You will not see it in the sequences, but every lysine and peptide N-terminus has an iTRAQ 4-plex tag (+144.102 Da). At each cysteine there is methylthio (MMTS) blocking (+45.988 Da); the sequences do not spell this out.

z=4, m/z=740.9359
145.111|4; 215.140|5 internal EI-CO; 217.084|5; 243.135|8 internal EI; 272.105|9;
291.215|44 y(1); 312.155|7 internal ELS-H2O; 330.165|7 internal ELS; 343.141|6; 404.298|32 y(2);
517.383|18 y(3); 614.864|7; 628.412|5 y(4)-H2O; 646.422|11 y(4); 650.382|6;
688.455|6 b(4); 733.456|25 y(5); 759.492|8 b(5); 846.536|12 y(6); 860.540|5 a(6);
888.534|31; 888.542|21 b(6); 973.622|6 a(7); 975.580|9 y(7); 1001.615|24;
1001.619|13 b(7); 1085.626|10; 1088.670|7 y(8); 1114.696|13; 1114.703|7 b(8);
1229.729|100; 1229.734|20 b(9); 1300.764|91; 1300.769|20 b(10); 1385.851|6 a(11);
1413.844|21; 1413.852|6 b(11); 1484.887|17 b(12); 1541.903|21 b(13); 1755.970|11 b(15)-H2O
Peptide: ALSKAEILDAIAGMTVLELSELIK
Confidence in the match: 99%
Alternatives: none
PTMs: only the fixed ones
Formula: C125[13C]9H234N29[15N]3O39S
Theoretical neutral mass: 2959.7245 Da
Bond coverage: 18 of 23
Organism: Acidithiobacillus ferrooxidans
Neutral mass: 2959.714 Da
Residues the ladder does not order: A1-K4, M14-V16

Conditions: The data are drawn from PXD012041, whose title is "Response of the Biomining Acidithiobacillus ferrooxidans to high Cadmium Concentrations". Sample from Acidithiobacillus ferrooxidans ATCC 53993. enzyme=trypsin. The experiment used TripleTOF 5600 as its mass spectrometer.